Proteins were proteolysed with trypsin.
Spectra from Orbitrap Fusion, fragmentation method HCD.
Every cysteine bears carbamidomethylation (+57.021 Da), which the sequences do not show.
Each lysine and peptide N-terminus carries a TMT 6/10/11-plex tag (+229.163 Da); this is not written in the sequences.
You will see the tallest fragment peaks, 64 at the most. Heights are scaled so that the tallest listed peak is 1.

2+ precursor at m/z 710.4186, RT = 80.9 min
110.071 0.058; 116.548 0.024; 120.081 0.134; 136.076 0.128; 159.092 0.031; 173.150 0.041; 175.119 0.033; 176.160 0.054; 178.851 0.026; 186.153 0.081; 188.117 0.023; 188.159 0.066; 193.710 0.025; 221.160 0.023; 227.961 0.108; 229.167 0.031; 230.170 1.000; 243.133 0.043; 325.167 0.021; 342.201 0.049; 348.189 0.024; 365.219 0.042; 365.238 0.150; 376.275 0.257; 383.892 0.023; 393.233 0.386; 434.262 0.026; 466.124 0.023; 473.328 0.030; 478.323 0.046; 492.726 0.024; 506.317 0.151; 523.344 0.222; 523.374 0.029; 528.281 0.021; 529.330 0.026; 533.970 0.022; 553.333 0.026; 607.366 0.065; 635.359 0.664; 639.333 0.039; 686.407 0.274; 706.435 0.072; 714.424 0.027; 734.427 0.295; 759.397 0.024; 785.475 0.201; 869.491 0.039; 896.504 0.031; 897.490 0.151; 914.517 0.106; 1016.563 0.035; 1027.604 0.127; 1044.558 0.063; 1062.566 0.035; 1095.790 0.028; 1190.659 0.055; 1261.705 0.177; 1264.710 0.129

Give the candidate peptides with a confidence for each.
YLEVYFK, 0.99

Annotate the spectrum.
[(376.275, "y1"), (523.344, "y2"), (686.407, "y3"), (785.475, "y4"), (914.517, "y5"), (1027.604, "y6"), (393.233, "b1"), (506.317, "b2"), (635.359, "b3"), (734.427, "b4"), (897.490, "b5"), (1044.558, "b6"), (896.504, "y5-H2O"), (365.238, "a1"), (478.323, "a2"), (607.366, "a3"), (706.435, "a4"), (869.491, "a5"), (1016.563, "a6"), (243.133, "internal LE"), (342.201, "internal LEV"), (120.081, "imm F"), (136.076, "imm Y"), (230.170, "tag ion")]

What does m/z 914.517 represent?
mz=914.517; ion=y5; description=the last 5 residues (EVYFK), charge 1+

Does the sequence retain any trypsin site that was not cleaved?
No.

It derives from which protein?
Myosin 10A, isoform D (Myo10A, Q0KHU0), residues 308 to 314; number of other genes with the same peptide: 1.

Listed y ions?
y1, y2, y3, y4, y5 and y6.